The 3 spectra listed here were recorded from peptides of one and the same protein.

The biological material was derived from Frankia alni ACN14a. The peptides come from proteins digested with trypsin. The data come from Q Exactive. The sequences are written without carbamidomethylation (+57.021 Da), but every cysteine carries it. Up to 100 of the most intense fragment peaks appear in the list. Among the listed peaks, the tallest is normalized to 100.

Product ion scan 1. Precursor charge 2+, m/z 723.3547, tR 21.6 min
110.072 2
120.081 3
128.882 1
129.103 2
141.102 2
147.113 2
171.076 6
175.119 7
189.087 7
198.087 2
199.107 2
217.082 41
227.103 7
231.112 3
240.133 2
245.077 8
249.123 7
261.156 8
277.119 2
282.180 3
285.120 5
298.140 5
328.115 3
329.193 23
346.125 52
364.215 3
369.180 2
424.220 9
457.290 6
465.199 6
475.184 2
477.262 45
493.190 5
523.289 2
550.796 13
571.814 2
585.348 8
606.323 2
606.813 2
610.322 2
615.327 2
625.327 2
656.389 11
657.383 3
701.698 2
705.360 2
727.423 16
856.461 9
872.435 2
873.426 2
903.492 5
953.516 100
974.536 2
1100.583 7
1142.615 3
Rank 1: TDEFPEAAQKPGR (99%)
What each peak is:
m/z 120.081: F immonium
m/z 175.119: y1
m/z 189.087: a2
m/z 199.107: PE-28 internal
m/z 217.082: b2
m/z 227.103: PE internal
m/z 245.077: DE internal
m/z 249.123: EF-28 internal
m/z 277.119: EF internal
m/z 298.140: PEA internal
m/z 328.115: b3-18
m/z 329.193: y3
m/z 346.125: b3
m/z 364.215: y7^2+
m/z 369.180: PEAA internal
m/z 457.290: y4
m/z 465.199: a4
m/z 475.184: b4-18
m/z 477.262: y9^2+
m/z 493.190: b4
m/z 550.796: y10^2+
m/z 585.348: y5
m/z 625.327: PEAAQK internal
m/z 656.389: y6
m/z 727.423: y7
m/z 856.461: y8
m/z 953.516: y9
m/z 1100.583: y10

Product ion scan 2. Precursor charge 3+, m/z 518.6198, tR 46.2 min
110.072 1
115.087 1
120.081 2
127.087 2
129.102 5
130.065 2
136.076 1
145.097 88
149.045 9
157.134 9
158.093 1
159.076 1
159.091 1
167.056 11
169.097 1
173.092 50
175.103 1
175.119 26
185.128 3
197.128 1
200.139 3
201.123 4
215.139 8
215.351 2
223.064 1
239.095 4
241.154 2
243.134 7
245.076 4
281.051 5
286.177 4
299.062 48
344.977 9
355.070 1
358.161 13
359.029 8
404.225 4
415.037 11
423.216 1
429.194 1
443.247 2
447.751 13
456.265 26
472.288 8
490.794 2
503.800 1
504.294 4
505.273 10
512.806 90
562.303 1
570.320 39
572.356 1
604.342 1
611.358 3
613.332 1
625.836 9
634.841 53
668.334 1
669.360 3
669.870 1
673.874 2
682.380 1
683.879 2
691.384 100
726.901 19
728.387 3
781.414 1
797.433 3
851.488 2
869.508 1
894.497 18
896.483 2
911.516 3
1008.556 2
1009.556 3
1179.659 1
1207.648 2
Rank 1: TALEDIPWRPTVR (99%)
What each peak is:
m/z 145.097: a2
m/z 157.134: AL-28 internal
m/z 158.093: y1-17
m/z 159.091: W immonium
m/z 173.092: b2
m/z 175.119: y1
m/z 185.128: AL internal
m/z 201.123: TV internal
m/z 215.139: LE-28 internal
m/z 243.134: LE internal
m/z 245.076: ED internal
m/z 286.177: b3
m/z 358.161: LED internal
m/z 447.751: y7-17^2+
m/z 456.265: y7^2+
m/z 472.288: y4
m/z 503.800: y8-18^2+
m/z 504.294: y8-17^2+
m/z 512.806: y8^2+
m/z 570.320: y9^2+
m/z 611.358: y5-17
m/z 625.836: y10-18^2+
m/z 634.841: y10^2+
m/z 682.380: y11-18^2+
m/z 691.384: y11^2+
m/z 726.901: y12^2+
m/z 894.497: y7-17
m/z 911.516: y7

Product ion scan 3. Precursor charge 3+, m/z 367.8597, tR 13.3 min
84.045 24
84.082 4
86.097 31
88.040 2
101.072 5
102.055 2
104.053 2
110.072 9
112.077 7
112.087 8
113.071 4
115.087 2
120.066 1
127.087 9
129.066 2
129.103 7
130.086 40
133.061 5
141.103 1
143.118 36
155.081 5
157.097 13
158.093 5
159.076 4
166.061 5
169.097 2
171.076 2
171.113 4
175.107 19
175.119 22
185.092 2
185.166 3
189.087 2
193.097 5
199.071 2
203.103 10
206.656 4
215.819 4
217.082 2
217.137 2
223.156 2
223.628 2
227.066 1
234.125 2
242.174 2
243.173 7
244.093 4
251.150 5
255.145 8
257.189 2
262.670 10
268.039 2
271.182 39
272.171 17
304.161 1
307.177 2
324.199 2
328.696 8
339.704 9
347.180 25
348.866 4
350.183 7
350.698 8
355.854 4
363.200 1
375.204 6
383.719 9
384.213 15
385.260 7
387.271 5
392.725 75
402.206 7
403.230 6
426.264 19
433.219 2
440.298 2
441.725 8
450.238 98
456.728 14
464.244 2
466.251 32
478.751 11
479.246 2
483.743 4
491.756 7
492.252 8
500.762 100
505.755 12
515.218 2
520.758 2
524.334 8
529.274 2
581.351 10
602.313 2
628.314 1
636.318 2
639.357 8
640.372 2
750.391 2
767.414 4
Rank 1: TTDQDRLPR (99%)
What each peak is:
m/z 84.045: Q-17 immonium
m/z 86.097: L/I immonium
m/z 88.040: D immonium
m/z 101.072: Q immonium
m/z 112.087: R-17 immonium
m/z 158.093: y1-17
m/z 175.107: a2
m/z 175.119: y1
m/z 185.092: b2-18
m/z 189.087: TD-28 internal
m/z 199.071: TD-18 internal
m/z 203.103: b2
m/z 217.082: TD internal
m/z 244.093: DQ internal
m/z 255.145: y2-17
m/z 262.670: y4-17^2+
m/z 271.182: y4^2+
m/z 272.171: y2
m/z 328.696: y5^2+
m/z 383.719: y6-18^2+
m/z 384.213: y6-17^2+
m/z 385.260: y3
m/z 392.725: y6^2+
m/z 441.725: y7-17^2+
m/z 450.238: y7^2+
m/z 491.756: y8-18^2+
m/z 492.252: y8-17^2+
m/z 500.762: y8^2+
m/z 515.218: DQDR internal
m/z 524.334: y4-17
m/z 639.357: y5-17
m/z 767.414: y6-17

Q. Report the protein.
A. Uncharacterized protein (FRAAL0371, Q0RTQ1).

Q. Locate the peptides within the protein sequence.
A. TTDQDRLPR (205-213), TDEFPEAAQKPGR (268-280), TALEDIPWRPTVR (344-356).

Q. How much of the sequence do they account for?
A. They cover 6% of the protein, 35 of its 622 residues.